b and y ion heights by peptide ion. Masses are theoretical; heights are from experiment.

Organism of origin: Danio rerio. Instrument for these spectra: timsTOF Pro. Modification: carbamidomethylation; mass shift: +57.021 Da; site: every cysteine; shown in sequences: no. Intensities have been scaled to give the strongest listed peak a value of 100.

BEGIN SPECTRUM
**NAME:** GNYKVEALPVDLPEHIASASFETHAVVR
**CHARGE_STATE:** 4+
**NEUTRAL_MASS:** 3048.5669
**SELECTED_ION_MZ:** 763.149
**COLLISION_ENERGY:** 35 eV
              Mass relative abundance                Ion
           291.180                  9           y(5)(2+)
           335.135                  4               b(3)
           341.703                 10           y(6)(2+)
           373.256                 12               y(3)
           406.225                  6           y(7)(2+)
           438.235                  8           b(8)(2+)
           444.293                 12               y(4)
           463.230                  9               b(4)
           479.759                 13           y(8)(2+)
           486.761                  8           b(9)(2+)
           523.275                 15           y(9)(2+)
           558.793                  8          y(10)(2+)
           562.298                 14               b(5)
           581.352                 10               y(5)
           593.809                  4          b(11)(2+)
           602.309                 12          y(11)(2+)
           637.828                 12          y(12)(2+)
           650.351                 10          b(12)(2+)
           682.399                 18               y(6)
           691.341                  6               b(6)
           694.370                  8          y(13)(2+)
           698.877                  9          b(13)(2+)
           762.378                 19               b(7)
           762.900                 11          y(14)(2+)
           763.398                100          b(14)(2+)
           811.442                 11               y(7)
           827.421                  6          y(15)(2+)
           831.928                  9          b(15)(2+)
           875.462                 20               b(8)
           875.947                 13          y(16)(2+)
           888.470                  6          b(16)(2+)
           923.989                  9          b(17)(2+)
           932.489                  9          y(17)(2+)
           958.510                  5               y(8)
           990.003                 15          y(18)(2+)
          1003.023                  7          b(19)(2+)
          1039.537                  8          y(19)(2+)
          1045.542                  2               y(9)
          1046.539                  2          b(20)(2+)
          1088.063                  7          y(20)(2+)
          1116.580                  6              y(10)
          1120.073                  5          b(21)(2+)
          1184.595                  8          b(22)(2+)
          1186.610                  6              b(11)
          1203.612                  6              y(11)
          1235.118                  2          b(23)(2+)
          1274.649                  2              y(12)
END SPECTRUM

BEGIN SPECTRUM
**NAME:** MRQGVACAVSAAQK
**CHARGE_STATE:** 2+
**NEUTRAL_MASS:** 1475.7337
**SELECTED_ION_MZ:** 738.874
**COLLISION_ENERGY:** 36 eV
              Mass relative abundance                Ion
           275.171                  8               y(2)
           288.149                 33               b(2)
           346.208                 72               y(3)
           416.207                 42               b(3)
           417.246                 24               y(4)
           473.229                  8               b(4)
           504.278                100               y(5)
           572.297                 22               b(5)
           603.346                  6               y(6)
           643.334                 19               b(6)
           674.383                 12               y(7)
           834.414                 22               y(8)
           874.402                 15               b(8)
           905.451                  6               y(9)
           973.471                  6               b(9)
          1060.503                 17              b(10)
          1131.540                 16              b(11)
          1202.577                 15              b(12)
          1330.635                  6              b(13)
END SPECTRUM

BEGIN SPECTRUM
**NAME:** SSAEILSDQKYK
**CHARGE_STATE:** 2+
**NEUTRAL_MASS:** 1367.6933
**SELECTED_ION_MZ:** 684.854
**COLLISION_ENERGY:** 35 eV
              Mass relative abundance                Ion
           246.108                 89               b(3)
           310.176                100               y(2)
           375.151                 87               b(4)
           438.271                100               y(3)
           488.235                100               b(5)
           566.330                 68               y(4)
           601.319                 38               b(6)
           681.357                 17               y(5)
           688.351                 43               b(7)
           768.389                 89               y(6)
           881.473                 75               y(7)
           994.557                 64               y(8)
          1123.599                 43               y(9)
END SPECTRUM

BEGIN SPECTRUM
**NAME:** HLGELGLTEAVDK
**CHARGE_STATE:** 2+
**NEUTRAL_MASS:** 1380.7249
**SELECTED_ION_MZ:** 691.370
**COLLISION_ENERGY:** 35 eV
              Mass relative abundance                Ion
           251.150                 10               b(2)
           262.140                  9               y(2)
           308.172                 23               b(3)
           432.245                 38               y(4)
           437.214                 35               b(4)
           550.298                 98               b(5)
           561.288                 11               y(5)
           607.320                 31               b(6)
           662.336                 26               y(6)
           720.404                 12               b(7)
           775.420                 16               y(7)
           821.452                 40               b(8)
           832.441                  9               y(8)
           945.525                 38               y(9)
           950.494                 10               b(9)
          1021.531                100              b(10)
          1074.568                 22              y(10)
          1120.600                 65              b(11)
          1131.589                 29              y(11)
          1235.627                 26              b(12)
          1244.673                 10              y(12)
END SPECTRUM

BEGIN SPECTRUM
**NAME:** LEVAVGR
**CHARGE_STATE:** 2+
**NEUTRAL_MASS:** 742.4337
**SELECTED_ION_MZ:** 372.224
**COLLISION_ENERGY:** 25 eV
              Mass relative abundance                Ion
           243.134                 83               b(2)
           331.209                 50               y(3)
           402.246                 20               y(4)
           501.314                100               y(5)
           630.357                 65               y(6)
END SPECTRUM

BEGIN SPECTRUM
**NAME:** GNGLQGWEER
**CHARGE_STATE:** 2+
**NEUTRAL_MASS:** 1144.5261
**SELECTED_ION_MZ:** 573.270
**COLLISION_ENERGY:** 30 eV
              Mass relative abundance                Ion
           229.093                 31               b(3)
           304.162                 16               y(2)
           342.177                 16               b(4)
           433.204                 38               y(3)
           470.236                 14               b(5)
           527.257                  7               b(6)
           619.283                 55               y(4)
           676.305                 99               y(5)
           713.337                  3               b(7)
           804.363                100               y(6)
           917.448                 15               y(7)
           974.469                 21               y(8)
END SPECTRUM

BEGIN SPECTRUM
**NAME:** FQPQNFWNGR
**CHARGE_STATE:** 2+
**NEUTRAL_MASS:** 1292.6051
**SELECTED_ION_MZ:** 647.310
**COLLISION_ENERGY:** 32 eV
              Mass relative abundance                Ion
           276.134                 34               b(2)
           346.183                 27               y(3)
           373.187                 46               b(3)
           501.246                100               b(4)
           532.263                 69               y(4)
           679.331                 61               y(5)
           762.357                 14               b(6)
           793.374                 24               y(6)
           921.433                 38               y(7)
          1018.485                 41               y(8)
END SPECTRUM

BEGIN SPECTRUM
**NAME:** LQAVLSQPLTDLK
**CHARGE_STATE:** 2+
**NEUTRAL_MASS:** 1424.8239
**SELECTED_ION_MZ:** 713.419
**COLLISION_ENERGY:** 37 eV
              Mass relative abundance                Ion
           242.150                 83               b(2)
           260.197                 99               y(2)
           313.187                100               b(3)
           375.224                 12               y(3)
           412.255                 67               b(4)
           476.271                 47               y(4)
           525.340                 49               b(5)
           589.356                 30               y(5)
           612.372                 31               b(6)
           686.408                  7               y(6)
           740.430                 17               b(7)
           814.467                 19               y(7)
           837.483                  7               b(8)
           901.499                 31               y(8)
          1014.583                 41               y(9)
          1113.651                 21              y(10)
          1184.688                 24              y(11)
END SPECTRUM

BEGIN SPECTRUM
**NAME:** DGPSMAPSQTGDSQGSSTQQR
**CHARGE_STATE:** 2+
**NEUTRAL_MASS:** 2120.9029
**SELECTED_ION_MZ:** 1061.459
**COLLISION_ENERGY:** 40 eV
              Mass relative abundance                Ion
           357.140                 78               b(4)
           488.181                 42               b(5)
           559.218                100               b(6)
           619.316                 80               y(5)
           656.271                 36               b(7)
           743.303                 44               b(8)
           763.369                 40               y(7)
           891.428                 47               y(8)
           972.409                 56              b(10)
           978.460                 60               y(9)
          1150.508                 78              y(11)
          1251.556                 64              y(12)
          1563.699                 16              y(15)
END SPECTRUM

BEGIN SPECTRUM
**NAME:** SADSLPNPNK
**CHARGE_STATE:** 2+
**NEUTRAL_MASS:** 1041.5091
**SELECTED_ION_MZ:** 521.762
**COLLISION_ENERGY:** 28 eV
              Mass relative abundance                Ion
           261.156                 34               y(2)
           274.103                 41               b(3)
           358.208                 41               y(3)
           361.135                 34               b(4)
           472.251                 30               y(4)
           474.219                 34               b(5)
           569.304                100               y(5)
           682.388                 27               y(6)
           769.420                 22               y(7)
           884.447                 16               y(8)
           955.484                 25               y(9)
END SPECTRUM

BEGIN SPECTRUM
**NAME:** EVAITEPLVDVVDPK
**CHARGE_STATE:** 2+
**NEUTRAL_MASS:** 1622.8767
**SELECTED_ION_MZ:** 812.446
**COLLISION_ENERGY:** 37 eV
              Mass relative abundance                Ion
           229.118                 26               b(2)
           244.166                 34               y(2)
           300.155                100               b(3)
           359.193                 48               y(3)
           413.239                 51               b(4)
           458.261                 36               y(4)
           514.287                 30               b(5)
           557.329                 31               y(5)
           643.330                 59               b(6)
           672.356                 53               y(6)
           771.425                 70               y(7)
           884.509                 40               y(8)
           981.562                 16               y(9)
          1110.604                 44              y(10)
          1211.652                 74              y(11)
          1324.736                 25              y(12)
END SPECTRUM